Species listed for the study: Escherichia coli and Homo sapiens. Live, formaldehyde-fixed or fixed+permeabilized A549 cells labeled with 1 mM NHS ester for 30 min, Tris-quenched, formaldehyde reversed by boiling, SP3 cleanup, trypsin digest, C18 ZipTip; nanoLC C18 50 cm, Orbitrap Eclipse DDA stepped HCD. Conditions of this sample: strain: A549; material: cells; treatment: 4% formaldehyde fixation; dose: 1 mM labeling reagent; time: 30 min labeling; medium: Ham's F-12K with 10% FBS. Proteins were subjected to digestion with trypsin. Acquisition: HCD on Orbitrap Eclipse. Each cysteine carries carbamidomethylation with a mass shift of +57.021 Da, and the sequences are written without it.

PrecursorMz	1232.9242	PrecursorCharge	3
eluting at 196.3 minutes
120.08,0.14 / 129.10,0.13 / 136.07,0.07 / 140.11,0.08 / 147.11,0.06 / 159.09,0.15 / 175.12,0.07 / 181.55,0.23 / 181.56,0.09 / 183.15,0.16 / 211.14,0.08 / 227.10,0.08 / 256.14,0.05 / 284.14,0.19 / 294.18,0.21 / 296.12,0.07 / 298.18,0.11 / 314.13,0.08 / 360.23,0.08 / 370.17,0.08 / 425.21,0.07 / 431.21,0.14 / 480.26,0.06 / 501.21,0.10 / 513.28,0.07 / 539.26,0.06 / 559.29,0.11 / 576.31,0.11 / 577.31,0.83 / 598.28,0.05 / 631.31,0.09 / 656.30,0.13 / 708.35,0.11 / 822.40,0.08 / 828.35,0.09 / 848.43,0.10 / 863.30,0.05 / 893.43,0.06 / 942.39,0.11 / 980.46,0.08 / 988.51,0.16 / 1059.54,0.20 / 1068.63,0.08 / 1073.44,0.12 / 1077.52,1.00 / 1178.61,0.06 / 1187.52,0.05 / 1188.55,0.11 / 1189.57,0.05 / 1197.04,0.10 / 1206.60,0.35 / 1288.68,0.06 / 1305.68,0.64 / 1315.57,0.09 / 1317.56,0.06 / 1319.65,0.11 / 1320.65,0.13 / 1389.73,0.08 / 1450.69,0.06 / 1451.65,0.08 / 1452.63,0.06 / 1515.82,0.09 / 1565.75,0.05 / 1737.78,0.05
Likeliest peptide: KIGYNPDTVAFVPISGWN[Deamidated]GDNMLEPSANMPWFK
Conf.: toss-up, 55%
Other possibilities: KIGYNPDTVAFVPISGWNGDN[Deamidated]MLEPSANMPWFK [long shot, 20%]; KIGYNPDTVAFVPISGWNGDNMLEPSANMPWFK at M+1 [long shot, 20%]
Marked peaks for the first candidate:
120.08,0.14 = imm F / 129.10,0.13 = y1-H2O / 136.07,0.07 = imm Y / 140.11,0.08 = ? / 147.11,0.06 = y1 / 159.09,0.15 = imm W / 175.12,0.07 = ? / 181.55,0.23 = ? / 181.56,0.09 = ? / 183.15,0.16 = PI-CO internal / 211.14,0.08 = PI internal / 227.10,0.08 = EP internal / 256.14,0.05 = PW-CO internal / 284.14,0.19 = PW internal / 294.18,0.21 = y2 / 296.12,0.07 = PDT-H2O internal / 298.18,0.11 = PIS internal / 314.13,0.08 = PDT internal / 360.23,0.08 = ? / 370.17,0.08 = PSAN internal / 425.21,0.07 = ? / 431.21,0.14 = PWF internal / 480.26,0.06 = y3 / 501.21,0.10 = PSANM internal / 513.28,0.07 = ? / 539.26,0.06 = y9++ / 559.29,0.11 = b5-NH3 / 576.31,0.11 = b5 / 577.31,0.83 = y4 / 598.28,0.05 = ? / 631.31,0.09 = PDTVAF internal / 656.30,0.13 = PISGWN[Deamidated] internal / 708.35,0.11 = y5 / 822.40,0.08 = y6 / 828.35,0.09 = ? / 848.43,0.10 = ? / 863.30,0.05 = ? / 893.43,0.06 = y7 / 942.39,0.11 = ? / 980.46,0.08 = y8 / 988.51,0.16 = b9 / 1059.54,0.20 = b10 / 1068.63,0.08 = ? / 1073.44,0.12 = ? / 1077.52,1.00 = y9 / 1178.61,0.06 = ? / 1187.52,0.05 = y21-H2O++ / 1188.55,0.11 = y10-H2O / 1189.57,0.05 = ? / 1197.04,0.10 = ? / 1206.60,0.35 = ? / 1288.68,0.06 = ? / 1305.68,0.64 = b12 / 1315.57,0.09 = ? / 1317.56,0.06 = ? / 1319.65,0.11 = y11 / 1320.65,0.13 = y11 isotope / 1389.73,0.08 = ? / 1450.69,0.06 = y12 / 1451.65,0.08 = ? / 1452.63,0.06 = ? / 1515.82,0.09 = b14 / 1565.75,0.05 = ? / 1737.78,0.05 = ?